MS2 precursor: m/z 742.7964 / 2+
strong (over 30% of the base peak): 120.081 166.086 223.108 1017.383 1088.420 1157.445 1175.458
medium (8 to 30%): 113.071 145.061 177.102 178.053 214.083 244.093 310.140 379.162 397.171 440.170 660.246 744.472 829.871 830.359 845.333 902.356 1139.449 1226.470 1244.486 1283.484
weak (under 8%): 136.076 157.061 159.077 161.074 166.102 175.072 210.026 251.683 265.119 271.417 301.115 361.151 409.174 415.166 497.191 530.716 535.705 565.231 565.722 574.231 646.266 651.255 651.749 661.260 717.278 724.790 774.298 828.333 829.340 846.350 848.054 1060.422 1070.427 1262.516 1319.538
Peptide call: GMGGHGYGGAGDASSGF
Reliability: near certain, 99%
Modifications: none; Calculated monoisotopic mass: 1483.5786 Da; Matched intensity: 69%; Organism: Homo sapiens; Observed mass: 1483.578 Da; Specificity: one end was not made by the enzyme; Order not fixed by the main ion series: G1-H5, Y7-G8
Ion assignments:
120.08  immonium F
136.08  immonium Y
145.06  int SG
157.06  int SS-H2O
159.08  int AS
161.07  a(2)
166.09  y(1)
175.07  int SS
223.11  y(2)
244.09  int AGD
301.12  int GAGD
310.14  y(3)
379.16  y(4)-H2O
397.17  y(4)
440.17  b(5)
497.19  b(6)
535.71  b(13)-H2O 2+
651.26  b(16)-H2O 2+
717.28  b(8)
774.30  b(9)
845.33  b(10)
902.36  b(11)
1017.38  b(12)
1060.42  a(13)
1088.42  b(13)
1157.45  b(14)-H2O
1175.46  b(14)

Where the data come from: Origin (species): Homo sapiens. Enzyme used for proteolysis: trypsin. Instrument: LTQ Orbitrap Elite. Note that fragments of known charge are reported as if singly charged.